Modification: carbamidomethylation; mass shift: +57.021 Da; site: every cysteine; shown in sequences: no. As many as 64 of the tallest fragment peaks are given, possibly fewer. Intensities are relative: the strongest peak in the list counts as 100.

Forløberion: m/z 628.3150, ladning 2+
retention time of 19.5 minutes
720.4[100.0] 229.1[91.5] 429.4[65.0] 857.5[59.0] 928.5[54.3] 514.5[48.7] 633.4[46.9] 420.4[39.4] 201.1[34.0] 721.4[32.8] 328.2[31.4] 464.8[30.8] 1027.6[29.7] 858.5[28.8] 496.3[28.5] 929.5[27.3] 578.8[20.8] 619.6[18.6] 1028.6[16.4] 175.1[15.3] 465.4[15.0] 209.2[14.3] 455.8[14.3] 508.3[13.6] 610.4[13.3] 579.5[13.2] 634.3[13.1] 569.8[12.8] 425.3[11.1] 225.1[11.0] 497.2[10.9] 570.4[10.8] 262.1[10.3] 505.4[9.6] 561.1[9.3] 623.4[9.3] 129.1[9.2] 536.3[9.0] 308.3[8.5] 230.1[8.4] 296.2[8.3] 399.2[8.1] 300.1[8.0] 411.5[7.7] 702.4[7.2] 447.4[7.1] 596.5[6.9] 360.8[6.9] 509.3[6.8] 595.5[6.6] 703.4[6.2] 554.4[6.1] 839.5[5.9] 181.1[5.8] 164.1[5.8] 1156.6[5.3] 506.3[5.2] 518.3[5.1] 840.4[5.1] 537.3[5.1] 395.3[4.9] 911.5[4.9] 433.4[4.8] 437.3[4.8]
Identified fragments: y1 +R 175.1; y2 +S 262.1; y3 +Y 425.3; y4 +A 496.3; y5 +H 633.4; y6 +S 720.4; y6^2 360.8; y7 +H 857.5; y7^2 429.4; y8 +A 928.5; y8^2 464.8; y9 +V 1027.6; y9^2 514.5; y10 +E 1156.6; y10^2 578.8; b2 +VE 229.1; b3 +V 328.2; b4 +A 399.2; b5 +H 536.3; b6 +S 623.4; y5-18^2 308.3; y6-18 702.4; y7-18 839.5; y7-18^2 420.4; y8-17 911.5; y8-18^2 455.8; y9-18^2 505.4; b5-18 518.3; a2 201.1; a5 508.3; parent-18^2 619.6; y4 M+1 497.2; y5 M+1 634.3; y6 M+1 721.4; y7 M+1 858.5; y8 M+1 929.5; y9 M+1 1028.6
Best match: VEVAHSHAYSR
Reliability: 0.99
Mods: none
Formula: C54H82N18O17
Calculated monoisotopic mass: 1254.6105 Da
Precursor mass error: +3.9 ppm
Matched intensity: 81%
Protein match: RNA-editing complex protein nuclease, putative KREPB1 (KREPB1, Q4GZ50)
Measured neutral mass: 1254.615 Da
Order taken from the database: none

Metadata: The material is from Trypanosoma brucei. The sample: strain: procyclic form 29-13; material: mitochondrial extract; extract: streptavidin pulldown of biotinylated proteins; genotype: RESC8-TurboID, RESC14 RNAi. Cleaved with trypsin. Setup: Orbitrap Fusion Lumos, HCD. MS2 resolution: low (0.5 m/z tolerance).